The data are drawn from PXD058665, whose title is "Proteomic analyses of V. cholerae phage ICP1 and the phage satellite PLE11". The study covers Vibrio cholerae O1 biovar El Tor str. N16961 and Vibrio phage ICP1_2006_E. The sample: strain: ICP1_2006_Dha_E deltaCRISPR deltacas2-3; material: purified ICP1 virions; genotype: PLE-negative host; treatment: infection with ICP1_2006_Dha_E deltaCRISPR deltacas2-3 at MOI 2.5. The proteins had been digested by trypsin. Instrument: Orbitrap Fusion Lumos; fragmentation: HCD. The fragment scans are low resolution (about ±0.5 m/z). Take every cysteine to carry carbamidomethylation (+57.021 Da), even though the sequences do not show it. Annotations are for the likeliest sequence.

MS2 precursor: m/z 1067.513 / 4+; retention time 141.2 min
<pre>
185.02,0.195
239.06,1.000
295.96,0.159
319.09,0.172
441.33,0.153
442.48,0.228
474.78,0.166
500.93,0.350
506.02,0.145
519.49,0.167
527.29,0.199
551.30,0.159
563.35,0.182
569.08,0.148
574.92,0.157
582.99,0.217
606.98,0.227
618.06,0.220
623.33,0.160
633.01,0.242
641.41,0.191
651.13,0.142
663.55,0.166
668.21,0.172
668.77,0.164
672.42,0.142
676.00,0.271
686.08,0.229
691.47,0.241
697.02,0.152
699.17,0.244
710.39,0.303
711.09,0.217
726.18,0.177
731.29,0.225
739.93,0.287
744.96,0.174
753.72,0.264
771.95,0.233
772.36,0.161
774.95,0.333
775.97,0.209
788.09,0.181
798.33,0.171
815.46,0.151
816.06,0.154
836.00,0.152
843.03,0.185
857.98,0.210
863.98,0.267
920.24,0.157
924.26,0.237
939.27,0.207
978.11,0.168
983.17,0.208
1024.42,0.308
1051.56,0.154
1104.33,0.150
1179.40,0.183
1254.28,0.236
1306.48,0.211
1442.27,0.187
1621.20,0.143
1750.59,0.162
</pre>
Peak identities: -
Proposed sequence: unassigned